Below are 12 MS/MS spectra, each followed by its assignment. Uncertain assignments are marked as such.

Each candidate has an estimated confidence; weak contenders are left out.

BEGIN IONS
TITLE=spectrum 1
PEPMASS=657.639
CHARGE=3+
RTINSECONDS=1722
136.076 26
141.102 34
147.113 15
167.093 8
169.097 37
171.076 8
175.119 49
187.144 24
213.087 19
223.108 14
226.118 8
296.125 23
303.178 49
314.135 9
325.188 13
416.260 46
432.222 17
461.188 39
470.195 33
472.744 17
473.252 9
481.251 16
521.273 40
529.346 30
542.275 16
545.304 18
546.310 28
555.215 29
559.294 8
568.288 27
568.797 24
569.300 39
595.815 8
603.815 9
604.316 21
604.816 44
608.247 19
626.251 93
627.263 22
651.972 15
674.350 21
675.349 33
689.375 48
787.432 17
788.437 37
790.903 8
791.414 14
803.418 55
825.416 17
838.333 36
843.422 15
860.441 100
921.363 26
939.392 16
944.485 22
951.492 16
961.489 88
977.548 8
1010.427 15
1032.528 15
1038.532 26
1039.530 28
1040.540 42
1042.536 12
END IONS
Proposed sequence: GSH[Carbamidomethyl]TDAPDTATGNC[Carbamidomethyl]LLQR [45%]; or [Carbamidomethyl]-GSHTDAPDTATGNC[Carbamidomethyl]LLQR [15%]; or GSHTD[Carbamidomethyl]APDTATGNC[Carbamidomethyl]LLQR [10%]; or none of these [30%]
Peak labels, assuming the first: 175.119: y1, 303.178: y2, 416.260: y3, 529.346: y4, 689.375: y5, 803.418: y6, 860.441: y7, 961.489: y8, 481.251: y8++, 1032.528: y9, 555.215: b5, 626.251: b6, 838.333: b8, 939.392: b9, 470.195: b9++, 1010.427: b10, 843.422: y7-NH3, 608.247: b6-H2O, 921.363: b9-H2O, 461.188: b9-H2O++, 141.102: internal AP-CO, 169.097: internal AP, 213.087: internal PD, 296.125: internal PDT-H2O, 314.135: internal PDT

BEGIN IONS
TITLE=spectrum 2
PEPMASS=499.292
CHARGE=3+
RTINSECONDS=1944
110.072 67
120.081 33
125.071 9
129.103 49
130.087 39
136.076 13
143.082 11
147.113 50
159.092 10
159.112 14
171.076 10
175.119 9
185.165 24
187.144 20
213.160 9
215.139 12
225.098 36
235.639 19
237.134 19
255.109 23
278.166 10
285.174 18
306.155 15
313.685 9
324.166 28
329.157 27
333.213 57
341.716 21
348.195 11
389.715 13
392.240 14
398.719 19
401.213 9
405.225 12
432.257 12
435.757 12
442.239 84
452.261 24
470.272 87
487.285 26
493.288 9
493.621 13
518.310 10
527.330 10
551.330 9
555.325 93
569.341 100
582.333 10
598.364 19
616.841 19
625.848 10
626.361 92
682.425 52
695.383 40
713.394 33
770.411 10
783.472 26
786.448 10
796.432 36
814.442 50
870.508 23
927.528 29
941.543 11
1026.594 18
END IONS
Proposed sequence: [Carbamidomethyl]-DRLLASTLVHSVK [45%]; or D[Carbamidomethyl]RLLASTLVHSVK [25%]; or none of these [30%]
Peak labels, assuming the first: 147.113: y1, 333.213: y3, 470.272: y4, 235.639: y4++, 569.341: y5, 285.174: y5++, 682.425: y6, 341.716: y6++, 783.472: y7, 392.240: y7++, 870.508: y8, 435.757: y8++, 941.543: y9, 329.157: b2, 442.239: b3, 555.325: b4, 278.166: b4++, 626.361: b5, 313.685: b5++, 713.394: b6, 814.442: b7, 927.528: b8, 1026.594: b9, 582.333: b10++, 625.848: b11++, 129.103: y1-H2O, 130.087: y1-NH3, 452.261: y4-H2O, 551.330: y5-H2O, 695.383: b6-H2O, 348.195: b6-H2O++, 796.432: b7-H2O, 398.719: b7-H2O++, 616.841: b11-H2O++, 527.330: a4, 598.364: a5, 786.448: a7, 493.288: parent-H2O+++, 493.621: parent-NH3+++, 185.165: internal LV-CO, 187.144: internal TL-CO, 213.160: internal LV, 215.139: internal TL, 225.098: internal HS, 237.134: internal VH, 306.155: internal VHS-H2O, 324.166: internal VHS, 110.072: Imm-H

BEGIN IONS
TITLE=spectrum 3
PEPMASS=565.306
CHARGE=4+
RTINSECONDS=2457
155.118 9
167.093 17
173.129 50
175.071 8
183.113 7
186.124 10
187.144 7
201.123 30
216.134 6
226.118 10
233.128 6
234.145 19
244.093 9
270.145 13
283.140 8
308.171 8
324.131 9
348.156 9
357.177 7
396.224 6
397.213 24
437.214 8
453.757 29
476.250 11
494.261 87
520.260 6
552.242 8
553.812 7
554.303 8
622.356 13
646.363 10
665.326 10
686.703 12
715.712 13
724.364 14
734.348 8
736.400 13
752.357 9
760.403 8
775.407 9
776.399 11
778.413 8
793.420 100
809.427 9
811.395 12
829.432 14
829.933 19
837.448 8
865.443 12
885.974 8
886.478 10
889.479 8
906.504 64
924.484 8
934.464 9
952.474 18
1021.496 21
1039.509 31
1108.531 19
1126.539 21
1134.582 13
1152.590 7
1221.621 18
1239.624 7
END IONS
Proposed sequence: LSSSIIH[Carbamidomethyl]EIDSILGNKPYSK [50%]; or LSSSIIHE[Carbamidomethyl]IDSILGNKPYSK [20%]; or none of these [30%]
Peak labels, assuming the first: 234.145: y2, 397.213: y3, 494.261: y4, 622.356: y5, 736.400: y6, 793.420: y7, 906.504: y8, 453.757: y8++, 553.812: y10++, 829.432: y14++, 885.974: y15++, 686.703: y18+++, 715.712: y19+++, 201.123: b2, 924.484: b8, 1152.590: b10, 1239.624: b11, 216.134: y2-H2O, 476.250: y4-H2O, 775.407: y7-H2O, 776.399: y7-NH3, 889.479: y8-NH3, 183.113: b2-H2O, 270.145: b3-H2O, 357.177: b4-H2O, 1134.582: b10-H2O, 1221.621: b11-H2O, 173.129: a2, 175.071: internal SS, 308.171: internal IH[Carbamidomethyl], 324.131: internal H[Carbamidomethyl]E, 348.156: internal PYS, 437.214: internal IH[Carbamidomethyl]E, 552.242: internal H[Carbamidomethyl]EID, 829.933: y14++ isotope, 886.478: y15++ isotope

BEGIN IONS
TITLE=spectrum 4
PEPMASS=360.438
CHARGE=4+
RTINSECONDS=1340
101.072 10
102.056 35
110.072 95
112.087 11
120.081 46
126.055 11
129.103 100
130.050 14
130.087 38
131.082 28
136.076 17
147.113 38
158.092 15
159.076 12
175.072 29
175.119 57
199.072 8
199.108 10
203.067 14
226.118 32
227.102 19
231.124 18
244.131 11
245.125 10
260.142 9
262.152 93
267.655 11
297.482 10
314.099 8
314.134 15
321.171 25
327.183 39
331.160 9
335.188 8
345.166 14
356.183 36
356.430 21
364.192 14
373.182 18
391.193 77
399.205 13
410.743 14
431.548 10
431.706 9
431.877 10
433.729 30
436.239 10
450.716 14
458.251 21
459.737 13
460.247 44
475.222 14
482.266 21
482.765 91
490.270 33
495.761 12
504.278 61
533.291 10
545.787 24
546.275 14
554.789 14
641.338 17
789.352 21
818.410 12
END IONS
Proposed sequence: KDSELD[Dehydrated]KHLESR [90%]
Peak labels: 175.119: y1, 262.152: y2, 391.193: y3, 504.278: y4, 641.338: y5, 321.171: y5++, 433.729: y7++, 490.270: y8++, 327.183: y8+++, 554.789: y9++, 399.205: y10+++, 244.131: b2, 331.160: b3, 158.092: y1-NH3, 245.125: y2-NH3, 373.182: y3-H2O, 545.787: y9-H2O++, 546.275: y9-NH3++, 226.118: b2-H2O, 227.102: b2-NH3, 314.134: b3-NH3, 356.183: parent-NH3++++, 175.072: internal DS-CO, 203.067: internal DS, 102.056: Imm-E, 110.072: Imm-H, 112.087: Imm-R-NH3

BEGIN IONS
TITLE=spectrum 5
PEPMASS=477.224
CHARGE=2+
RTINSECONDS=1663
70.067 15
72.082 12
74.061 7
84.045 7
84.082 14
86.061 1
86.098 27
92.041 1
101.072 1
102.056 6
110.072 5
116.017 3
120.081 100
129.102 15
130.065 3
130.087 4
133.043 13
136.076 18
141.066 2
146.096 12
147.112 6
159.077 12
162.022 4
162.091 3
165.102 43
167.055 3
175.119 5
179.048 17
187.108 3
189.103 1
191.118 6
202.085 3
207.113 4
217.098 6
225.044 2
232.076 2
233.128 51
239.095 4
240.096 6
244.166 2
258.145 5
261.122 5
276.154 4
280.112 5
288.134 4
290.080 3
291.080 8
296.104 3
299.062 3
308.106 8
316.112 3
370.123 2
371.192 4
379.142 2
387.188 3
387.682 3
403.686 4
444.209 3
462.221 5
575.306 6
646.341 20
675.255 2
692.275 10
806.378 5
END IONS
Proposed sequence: FC[Carbamidomethyl]ALE[Carbamidomethyl]EK [75%]; or none of these [25%]
Peak labels: 147.112: y1, 276.154: y2, 462.221: y3, 575.306: y4, 646.341: y5, 806.378: y6, 403.686: y6++, 308.106: b2, 379.142: b3, 129.102: y1-H2O, 130.087: y1-NH3, 258.145: y2-H2O, 444.209: y3-H2O, 280.112: a2, 371.192: internal ALE[Carbamidomethyl], 84.045: Imm-E-H2O, 84.082: Imm-K-NH3, 86.098: Imm-L/I, 102.056: Imm-E, 120.081: Imm-F, 133.043: Imm-C(cam)

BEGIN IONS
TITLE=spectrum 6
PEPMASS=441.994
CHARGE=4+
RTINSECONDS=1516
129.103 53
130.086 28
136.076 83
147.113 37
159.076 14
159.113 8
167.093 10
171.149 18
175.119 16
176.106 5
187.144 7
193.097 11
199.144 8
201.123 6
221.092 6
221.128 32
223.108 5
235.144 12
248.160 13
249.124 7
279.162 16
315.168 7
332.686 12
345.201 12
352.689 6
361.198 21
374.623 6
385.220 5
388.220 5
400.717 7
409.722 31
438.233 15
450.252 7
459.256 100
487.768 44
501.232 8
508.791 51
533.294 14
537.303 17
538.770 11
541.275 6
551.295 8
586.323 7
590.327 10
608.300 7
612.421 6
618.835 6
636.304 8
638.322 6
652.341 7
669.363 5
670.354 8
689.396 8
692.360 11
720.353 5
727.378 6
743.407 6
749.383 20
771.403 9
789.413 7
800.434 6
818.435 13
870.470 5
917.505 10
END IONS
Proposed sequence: [Carbamidomethyl]-LKETGYVVERPSTTK [50%]; or LKE[Carbamidomethyl]TGYVVERPSTTK [10%]; or LK[Carbamidomethyl]ETGYVVERPSTTK [10%]; or none of these [30%]
Peak labels, assuming the first: 147.113: y1, 248.160: y2, 533.294: y5, 689.396: y6, 345.201: y6++, 818.435: y7, 409.722: y7++, 917.505: y8, 459.256: y8++, 508.791: y9++, 590.327: y10++, 618.835: y11++, 669.363: y12++, 586.323: b5, 749.383: b6, 129.103: y1-H2O, 130.086: y1-NH3, 800.434: y7-H2O, 400.717: y7-H2O++, 450.252: y8-H2O++, 789.413: y14-NH3++, 159.076: internal TG, 171.149: internal VV-CO, 193.097: internal GY-CO, 199.144: internal VV, 221.092: internal GY, 385.220: internal VER, 136.076: Imm-Y

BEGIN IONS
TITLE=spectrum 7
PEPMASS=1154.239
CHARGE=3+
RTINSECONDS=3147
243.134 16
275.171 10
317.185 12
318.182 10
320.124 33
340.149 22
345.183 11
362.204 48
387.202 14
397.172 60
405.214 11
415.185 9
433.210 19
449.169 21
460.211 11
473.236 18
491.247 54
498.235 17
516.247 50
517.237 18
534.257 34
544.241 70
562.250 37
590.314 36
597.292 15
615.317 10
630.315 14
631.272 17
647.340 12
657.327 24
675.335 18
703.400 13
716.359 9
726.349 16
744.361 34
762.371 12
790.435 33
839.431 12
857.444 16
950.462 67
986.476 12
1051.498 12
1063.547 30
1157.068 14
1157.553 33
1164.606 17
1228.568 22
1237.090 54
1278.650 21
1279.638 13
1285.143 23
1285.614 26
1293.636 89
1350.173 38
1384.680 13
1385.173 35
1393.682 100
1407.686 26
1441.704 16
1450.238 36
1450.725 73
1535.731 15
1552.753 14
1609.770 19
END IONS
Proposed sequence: ELDGFLSILC[Carbamidomethyl]NNLH[Carbamidomethyl]ELQENTIC[Carbamidomethyl]SLVESQK [25%]; or ELDGFLSILC[Carbamidomethyl]NNLHE[Carbamidomethyl]LQENTIC[Carbamidomethyl]SLVESQK [15%]; or none of these [60%]
Peak labels, assuming the first: 275.171: y2, 362.204: y3, 491.247: y4, 590.314: y5, 703.400: y6, 790.435: y7, 950.462: y8, 1063.547: y9, 1164.606: y10, 1278.650: y11, 1407.686: y12, 1535.731: y13, 986.476: y16++, 1157.068: y19++, 1237.090: y20++, 1293.636: y21++, 1350.173: y22++, 1393.682: y23++, 1450.238: y24++, 1609.770: y27++, 243.134: b2, 415.185: b4, 562.250: b5, 675.335: b6, 762.371: b7, 345.183: y3-NH3, 473.236: y4-H2O, 387.202: y7-NH3++, 1228.568: y20-NH3++, 1384.680: y23-H2O++, 1385.173: y23-NH3++, 1441.704: y24-NH3++, 340.149: b3-H2O, 397.172: b4-H2O, 544.241: b5-H2O, 657.327: b6-H2O, 744.361: b7-H2O, 857.444: b8-H2O, 534.257: a5, 647.340: a6, 318.182: internal GFL, 320.124: internal DGF, 405.214: internal GFLS, 433.210: internal LDGF

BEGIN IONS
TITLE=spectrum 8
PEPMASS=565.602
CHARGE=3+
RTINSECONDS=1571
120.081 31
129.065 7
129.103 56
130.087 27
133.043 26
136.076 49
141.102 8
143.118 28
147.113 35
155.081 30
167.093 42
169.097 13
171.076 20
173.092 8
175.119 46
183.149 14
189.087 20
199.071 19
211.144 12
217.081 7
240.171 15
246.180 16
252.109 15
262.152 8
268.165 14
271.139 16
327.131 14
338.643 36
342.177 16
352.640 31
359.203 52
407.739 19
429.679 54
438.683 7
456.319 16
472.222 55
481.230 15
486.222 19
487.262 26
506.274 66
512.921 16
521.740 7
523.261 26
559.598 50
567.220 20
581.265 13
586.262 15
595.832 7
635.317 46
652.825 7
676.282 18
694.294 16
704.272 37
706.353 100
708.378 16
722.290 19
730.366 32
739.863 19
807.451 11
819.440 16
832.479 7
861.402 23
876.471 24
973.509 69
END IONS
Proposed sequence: ESSSH[Carbamidomethyl]HPGIAEFPSR [60%]; or ESSSHH[Carbamidomethyl]PGIAEFPSR [15%]; or none of these [25%]
Peak labels, assuming the first: 175.119: y1, 262.152: y2, 359.203: y3, 506.274: y4, 635.317: y5, 706.353: y6, 819.440: y7, 876.471: y8, 973.509: y9, 487.262: y9++, 652.825: y11++, 739.863: y13++, 217.081: b2, 722.290: b6, 438.683: b8++, 342.177: y3-NH3, 199.071: b2-H2O, 567.220: b5-H2O, 704.272: b6-H2O, 352.640: b6-H2O++, 429.679: b8-H2O++, 486.222: b9-H2O++, 521.740: b10-H2O++, 586.262: b11-H2O++, 189.087: a2, 694.294: a6, 559.598: parent-H2O+++, 155.081: internal PG, 268.165: internal PGI, 120.081: Imm-F

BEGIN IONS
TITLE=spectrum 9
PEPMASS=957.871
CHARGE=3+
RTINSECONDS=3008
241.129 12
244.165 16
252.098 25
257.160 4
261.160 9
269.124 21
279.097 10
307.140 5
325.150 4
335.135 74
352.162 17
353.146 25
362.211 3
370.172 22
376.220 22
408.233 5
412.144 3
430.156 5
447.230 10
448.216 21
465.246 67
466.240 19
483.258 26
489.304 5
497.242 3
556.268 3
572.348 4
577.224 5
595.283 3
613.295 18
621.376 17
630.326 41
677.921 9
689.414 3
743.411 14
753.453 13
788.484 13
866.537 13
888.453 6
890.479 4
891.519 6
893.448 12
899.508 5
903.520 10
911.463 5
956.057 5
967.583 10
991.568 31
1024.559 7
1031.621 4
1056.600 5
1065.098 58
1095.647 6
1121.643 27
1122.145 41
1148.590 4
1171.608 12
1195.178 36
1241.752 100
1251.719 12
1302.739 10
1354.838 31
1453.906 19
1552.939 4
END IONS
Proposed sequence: [Carbamidomethyl]-NPTLFIFAENDVVIPLKDVSLLTQK [70%]; or none of these [30%]
Peak labels: 376.220: y3, 489.304: y4, 689.414: y6, 788.484: y7, 903.520: y8, 1031.621: y9, 1241.752: y11, 621.376: y11++, 1354.838: y12, 677.921: y12++, 1453.906: y13, 891.519: y16++, 956.057: y17++, 991.568: y18++, 1065.098: y19++, 1121.643: y20++, 1195.178: y21++, 1251.719: y22++, 269.124: b2, 370.172: b3, 483.258: b4, 630.326: b5, 743.411: b6, 890.479: b7, 257.160: y2-H2O, 252.098: b2-NH3, 352.162: b3-H2O, 353.146: b3-NH3, 465.246: b4-H2O, 613.295: b5-NH3, 241.129: a2, 261.160: internal LF, 362.211: internal TLF, 430.156: internal AEND, 572.348: internal PTLFI, 1122.145: y20++ isotope

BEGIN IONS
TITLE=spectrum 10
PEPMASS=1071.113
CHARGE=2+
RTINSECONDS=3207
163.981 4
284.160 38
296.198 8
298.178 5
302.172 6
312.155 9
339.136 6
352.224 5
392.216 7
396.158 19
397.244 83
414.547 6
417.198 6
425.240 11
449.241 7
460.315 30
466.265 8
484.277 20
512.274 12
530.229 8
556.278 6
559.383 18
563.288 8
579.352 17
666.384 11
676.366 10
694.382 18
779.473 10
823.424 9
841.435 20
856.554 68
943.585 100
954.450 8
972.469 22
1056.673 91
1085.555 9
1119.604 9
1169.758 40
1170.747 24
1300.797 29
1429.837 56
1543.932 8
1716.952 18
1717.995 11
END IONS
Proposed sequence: TD[Dehydrated]LLSSLEMILSPTVVSILK [80%]; or T[Dehydrated]DLLSSLEMILSPTVVSILK [5%]; or none of these [15%]
Peak labels, assuming the first: 460.315: y4, 559.383: y5, 856.554: y8, 943.585: y9, 1056.673: y10, 1169.758: y11, 1300.797: y12, 1429.837: y13, 312.155: b3, 425.240: b4, 512.274: b5, 841.435: b8, 972.469: b9, 1085.555: b10, 694.382: b7-H2O, 823.424: b8-H2O, 954.450: b9-H2O, 284.160: a3, 397.244: a4, 484.277: a5, 298.178: internal LSP, 417.198: internal SSLE

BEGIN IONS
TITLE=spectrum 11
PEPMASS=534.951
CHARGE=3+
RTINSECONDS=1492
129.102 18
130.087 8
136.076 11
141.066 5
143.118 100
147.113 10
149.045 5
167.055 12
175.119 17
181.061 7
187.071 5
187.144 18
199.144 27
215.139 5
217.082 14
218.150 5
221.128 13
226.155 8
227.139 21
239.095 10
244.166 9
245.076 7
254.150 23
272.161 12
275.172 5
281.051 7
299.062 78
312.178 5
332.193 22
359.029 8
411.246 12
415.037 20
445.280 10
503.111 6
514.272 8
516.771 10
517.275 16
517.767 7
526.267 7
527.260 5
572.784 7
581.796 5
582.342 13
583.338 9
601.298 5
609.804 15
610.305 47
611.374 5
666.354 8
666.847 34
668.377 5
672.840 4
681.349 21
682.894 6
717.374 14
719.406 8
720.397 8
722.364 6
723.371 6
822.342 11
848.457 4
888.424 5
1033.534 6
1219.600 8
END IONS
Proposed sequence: [Carbamidomethyl]-LTIGEGQQHHLGGAK [70%]; or none of these [30%]
Peak labels: 147.113: y1, 218.150: y2, 275.172: y3, 332.193: y4, 445.280: y5, 582.342: y6, 516.771: y10++, 609.804: y12++, 272.161: b2, 129.102: y1-H2O, 130.087: y1-NH3, 572.784: y11-NH3++, 254.150: b2-H2O, 143.118: a1, 244.166: a2

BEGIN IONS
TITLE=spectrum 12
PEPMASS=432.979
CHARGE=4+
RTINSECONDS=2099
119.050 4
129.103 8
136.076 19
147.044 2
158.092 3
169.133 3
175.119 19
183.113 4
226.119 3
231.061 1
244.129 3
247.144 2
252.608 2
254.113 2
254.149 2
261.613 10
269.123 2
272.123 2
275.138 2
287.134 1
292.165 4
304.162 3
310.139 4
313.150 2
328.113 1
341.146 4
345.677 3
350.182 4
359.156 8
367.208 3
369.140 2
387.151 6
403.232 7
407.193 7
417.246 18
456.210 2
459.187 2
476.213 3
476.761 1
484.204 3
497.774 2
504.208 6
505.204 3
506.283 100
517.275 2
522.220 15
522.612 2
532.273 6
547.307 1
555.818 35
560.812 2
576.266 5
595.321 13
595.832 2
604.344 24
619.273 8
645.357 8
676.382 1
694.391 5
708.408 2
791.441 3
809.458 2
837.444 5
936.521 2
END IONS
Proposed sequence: YKDDPVD[Dehydrated]LRLDIER [85%]; or none of these [15%]
Peak labels: 175.119: y1, 304.162: y2, 417.246: y3, 532.273: y4, 645.357: y5, 506.283: y8++, 555.818: y9++, 604.344: y10++, 403.232: y10+++, 522.612: y13+++, 292.165: b2, 407.193: b3, 522.220: b4, 261.613: b4++, 619.273: b5, 310.139: b5++, 158.092: y1-NH3, 287.134: y2-NH3, 497.774: y8-NH3++, 547.307: y9-NH3++, 595.832: y10-NH3++, 275.138: b2-NH3, 504.208: b4-H2O, 252.608: b4-H2O++, 456.210: b8-NH3++, 231.061: internal DD, 244.129: internal KD, 328.113: internal DDP, 359.156: internal KDD, 367.208: internal D[Dehydrated]LR, 136.076: Imm-Y

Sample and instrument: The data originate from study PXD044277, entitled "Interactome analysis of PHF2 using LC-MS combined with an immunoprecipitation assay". The sample derives from Homo sapiens. Sample details: strain: HepG2; material: cells; genotype: overexpression of Flag/SBP-tagged PHF2; extract: anti-Flag affinity pull-down; treatment: bait: Flag/SBP-PHF2. The digestion used trypsin. The mass spectrometer used was Q Exactive, with HCD as the fragmentation method.